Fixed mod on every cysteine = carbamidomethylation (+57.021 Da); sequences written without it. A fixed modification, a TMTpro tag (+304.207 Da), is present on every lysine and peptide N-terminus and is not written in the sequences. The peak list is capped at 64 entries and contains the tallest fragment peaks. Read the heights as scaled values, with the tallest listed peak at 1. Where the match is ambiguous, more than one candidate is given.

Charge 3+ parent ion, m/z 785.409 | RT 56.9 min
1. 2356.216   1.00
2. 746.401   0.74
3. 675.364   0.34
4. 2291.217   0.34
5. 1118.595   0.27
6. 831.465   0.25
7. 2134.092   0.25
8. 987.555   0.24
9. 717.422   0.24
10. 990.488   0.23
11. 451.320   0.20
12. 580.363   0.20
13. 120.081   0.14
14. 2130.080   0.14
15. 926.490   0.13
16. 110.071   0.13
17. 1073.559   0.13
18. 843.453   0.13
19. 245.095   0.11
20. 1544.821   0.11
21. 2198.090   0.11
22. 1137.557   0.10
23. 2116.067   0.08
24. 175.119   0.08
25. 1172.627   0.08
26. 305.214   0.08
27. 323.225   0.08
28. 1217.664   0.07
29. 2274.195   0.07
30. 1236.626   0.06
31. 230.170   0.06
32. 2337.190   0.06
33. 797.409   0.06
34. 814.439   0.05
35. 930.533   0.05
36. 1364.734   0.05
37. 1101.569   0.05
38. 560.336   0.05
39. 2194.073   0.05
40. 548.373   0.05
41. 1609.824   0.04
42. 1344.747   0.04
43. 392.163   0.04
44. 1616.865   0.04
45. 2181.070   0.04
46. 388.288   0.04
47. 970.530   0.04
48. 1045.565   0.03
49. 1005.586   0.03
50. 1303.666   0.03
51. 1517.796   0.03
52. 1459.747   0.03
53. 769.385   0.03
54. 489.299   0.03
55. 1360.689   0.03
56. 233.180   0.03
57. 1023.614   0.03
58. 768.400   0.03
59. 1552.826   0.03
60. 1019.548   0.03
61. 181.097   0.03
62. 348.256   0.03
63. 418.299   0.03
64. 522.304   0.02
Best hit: PSADAPM[+15.9949]FVMGVNHEK (confidence 98%)
Modifications: oxidation on M7
Specificity: one end was not made by the enzyme
Order not fixed by the main ion series: P1-S2
Fragment ions: imm H (110.07) | imm F (120.08) | PM[+15.9949] internal (245.10) | whole tag (305.21) | PM[+15.9949]F internal (392.16) | y1+ (451.32) | b2+ (489.30) | b3+ (560.34) | y2+ (580.36) | b4+ (675.36) | y3+ (717.42) | b5+ (746.40) | y4-NH3+ (814.44) | y4+ (831.47) | b6+ (843.45) | b7-CH4SO+ (926.49) | y5+ (930.53) | y6-NH3+ (970.53) | y6+ (987.56) | b7+ (990.49) | b8-CH4SO+ (1073.56) | y7-NH3+ (1101.57) | y7+ (1118.60) | b8+ (1137.56) | b9-CH4SO+ (1172.63) | y8+ (1217.66) | b9+ (1236.63) | b10-CH4SO+ (1303.67) | b11-CH4SO+ (1360.69) | y9+ (1364.73) | y11-CH4SO+ (1544.82)

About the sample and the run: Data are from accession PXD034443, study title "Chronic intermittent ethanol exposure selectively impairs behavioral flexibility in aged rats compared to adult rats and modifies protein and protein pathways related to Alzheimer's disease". Sample origin: Rattus norvegicus. Experimental condition: material: hippocampus; time: aged (70 weeks old at start); tmt mix: ethanol gavage and water gavage rats; fraction: 2. Peptides were generated by digestion with trypsin. MS instrument: Q Exactive HF.